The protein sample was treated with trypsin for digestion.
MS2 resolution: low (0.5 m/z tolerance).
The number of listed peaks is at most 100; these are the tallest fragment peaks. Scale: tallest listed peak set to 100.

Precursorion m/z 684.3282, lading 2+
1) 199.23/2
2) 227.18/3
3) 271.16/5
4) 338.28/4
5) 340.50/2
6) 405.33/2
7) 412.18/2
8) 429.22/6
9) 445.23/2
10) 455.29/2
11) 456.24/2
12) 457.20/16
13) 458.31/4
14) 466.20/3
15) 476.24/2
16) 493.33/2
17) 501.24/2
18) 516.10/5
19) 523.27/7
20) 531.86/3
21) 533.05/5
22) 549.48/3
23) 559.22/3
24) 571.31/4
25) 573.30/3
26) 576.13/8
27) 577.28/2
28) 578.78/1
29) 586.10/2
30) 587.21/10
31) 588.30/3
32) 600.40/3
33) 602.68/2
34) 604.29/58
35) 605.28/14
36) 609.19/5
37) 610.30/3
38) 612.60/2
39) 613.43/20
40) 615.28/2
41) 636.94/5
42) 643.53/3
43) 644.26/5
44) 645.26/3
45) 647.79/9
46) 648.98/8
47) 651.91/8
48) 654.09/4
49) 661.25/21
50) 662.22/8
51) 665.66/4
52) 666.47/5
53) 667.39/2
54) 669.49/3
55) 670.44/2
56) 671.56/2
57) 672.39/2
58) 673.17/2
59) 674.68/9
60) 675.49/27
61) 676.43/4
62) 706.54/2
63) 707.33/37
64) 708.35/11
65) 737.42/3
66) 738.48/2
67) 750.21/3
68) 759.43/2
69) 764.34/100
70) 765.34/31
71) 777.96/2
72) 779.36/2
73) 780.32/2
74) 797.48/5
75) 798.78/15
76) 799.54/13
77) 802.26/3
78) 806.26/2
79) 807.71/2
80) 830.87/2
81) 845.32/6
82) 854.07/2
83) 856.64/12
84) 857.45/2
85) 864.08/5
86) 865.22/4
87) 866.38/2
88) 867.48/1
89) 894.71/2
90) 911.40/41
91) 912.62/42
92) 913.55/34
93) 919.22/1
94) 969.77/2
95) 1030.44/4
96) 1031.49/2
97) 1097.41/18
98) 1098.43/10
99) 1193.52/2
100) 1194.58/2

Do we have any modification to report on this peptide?
No reportable modification.

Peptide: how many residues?
12 amino acid residues.

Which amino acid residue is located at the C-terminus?
Arginine [R].

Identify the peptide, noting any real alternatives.
AAQWFGPSGQYR
Confidence in the match: 99%

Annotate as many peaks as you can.
y2 +YR at 338.28, y3 +Q at 466.20, y4 +G at 523.27, y5 +S at 610.30, y6 +P at 707.33, y7 +G at 764.34, y8 +F at 911.40, y9 +W at 1097.41, y10(2+) +Q at 613.43, b3 +AAQ at 271.16, b4 +W at 457.20, b5 +F at 604.29, b6 +G at 661.25, b8 +PS at 845.32, b10 +GQ at 1030.44, b11 +Y at 1193.52, b5-NH3 at 587.21, b6-NH3 at 644.26, a4 at 429.22, a5 at 576.13, prec-H2O(2+) at 675.49, b4+i at 458.31, b5-NH3+i at 588.30, b5+i at 605.28, b6+i at 662.22, y6+i at 708.35, y7+i at 765.34, b10+i at 1031.49, y9+i at 1098.43